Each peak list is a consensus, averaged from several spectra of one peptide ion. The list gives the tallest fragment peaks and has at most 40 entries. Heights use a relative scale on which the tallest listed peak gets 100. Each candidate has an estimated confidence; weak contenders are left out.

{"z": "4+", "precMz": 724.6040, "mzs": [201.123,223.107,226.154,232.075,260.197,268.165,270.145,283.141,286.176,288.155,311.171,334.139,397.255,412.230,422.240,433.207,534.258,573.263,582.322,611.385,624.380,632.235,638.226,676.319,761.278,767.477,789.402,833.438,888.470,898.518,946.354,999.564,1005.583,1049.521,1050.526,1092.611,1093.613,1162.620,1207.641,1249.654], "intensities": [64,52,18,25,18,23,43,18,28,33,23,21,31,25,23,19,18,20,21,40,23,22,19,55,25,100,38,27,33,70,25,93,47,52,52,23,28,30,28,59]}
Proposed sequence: AC[+57.0215]EEAAEGQVVSPVNFN[+0.9840]SPGQVVIAGHK
Certainty: moderate
Other possibilities: AC[+57.0215]EEAAEGQVVSPVN[+0.9840]FNSPGQVVIAGHK (very low)
Ion assignments (best match):
y10 1005.583
y11 iso1 1093.613
y12 1207.641
b7 761.278
b2 232.075
b9 946.354
y4 412.230
y11 1092.611
y6 624.380
b6 632.235

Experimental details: In terms of species, the sample is from Escherichia coli. Peptide fragmentation: HCD.